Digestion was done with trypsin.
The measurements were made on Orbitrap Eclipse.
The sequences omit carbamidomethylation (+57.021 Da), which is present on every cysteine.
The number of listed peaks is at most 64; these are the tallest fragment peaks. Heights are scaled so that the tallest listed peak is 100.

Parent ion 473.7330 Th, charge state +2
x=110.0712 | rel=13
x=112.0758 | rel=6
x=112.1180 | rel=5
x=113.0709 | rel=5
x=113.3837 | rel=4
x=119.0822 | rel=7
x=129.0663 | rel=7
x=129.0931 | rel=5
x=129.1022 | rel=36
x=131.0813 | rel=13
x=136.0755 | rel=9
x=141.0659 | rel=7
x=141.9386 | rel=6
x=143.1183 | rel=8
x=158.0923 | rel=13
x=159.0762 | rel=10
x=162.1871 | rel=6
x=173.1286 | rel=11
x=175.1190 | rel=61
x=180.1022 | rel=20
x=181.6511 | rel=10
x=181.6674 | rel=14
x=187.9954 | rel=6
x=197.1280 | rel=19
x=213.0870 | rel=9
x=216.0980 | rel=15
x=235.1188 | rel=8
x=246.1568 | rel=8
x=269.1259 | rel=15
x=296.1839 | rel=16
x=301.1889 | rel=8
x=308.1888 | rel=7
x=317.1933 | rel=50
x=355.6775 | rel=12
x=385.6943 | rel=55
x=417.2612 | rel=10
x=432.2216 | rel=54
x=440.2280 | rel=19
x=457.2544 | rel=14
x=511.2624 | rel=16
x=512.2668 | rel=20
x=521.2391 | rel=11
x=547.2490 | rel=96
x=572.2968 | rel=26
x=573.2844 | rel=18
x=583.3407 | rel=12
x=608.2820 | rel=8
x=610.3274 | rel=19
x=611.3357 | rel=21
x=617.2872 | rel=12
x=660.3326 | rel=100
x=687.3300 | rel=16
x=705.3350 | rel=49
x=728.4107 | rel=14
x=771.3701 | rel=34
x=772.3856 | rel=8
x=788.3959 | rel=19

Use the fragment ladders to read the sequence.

The precursor's neutral mass is 945.451 Da, given m/z 473.7330 and charge 2+.

Here is the y series, read from the C-terminus and starting from water plus a proton (19.018):
y1 175.1190: +156.1012 = R
y2 246.1568: +71.0378 = A
y3 317.1933: +71.0365 = A
y4 432.2216: +115.0283 = D
y5 547.2490: +115.0274 = D
y6 660.3326: +113.0836 = L/I
y7 788.3959: +128.0633 = Q
Spacing between the final y ion and MH+: 158.06 = possibly A + S, or G + T

These singly charged ions give only part of the sequence: (158.06 Da)QLDDAAR. Read L as L or I.

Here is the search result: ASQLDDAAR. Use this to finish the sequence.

AS weighs 158.069, for the gap of 158.06.
Its calculated mass is 945.452 Da, and the precursor gives 945.451.

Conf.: 0.99
Explained peaks: a2 at 131.0813, b2-H2O at 141.0659, y1-NH3 at 158.0923, b2 at 159.0762, y1 at 175.1190, internal-SQ at 216.0980, y2 at 246.1568, b3-H2O at 269.1259, y3 at 317.1933, y7-H2O(2+) at 385.6943, y4 at 432.2216, y5 at 547.2490, y6 at 660.3326, y7-NH3 at 771.3701, y7 at 788.3959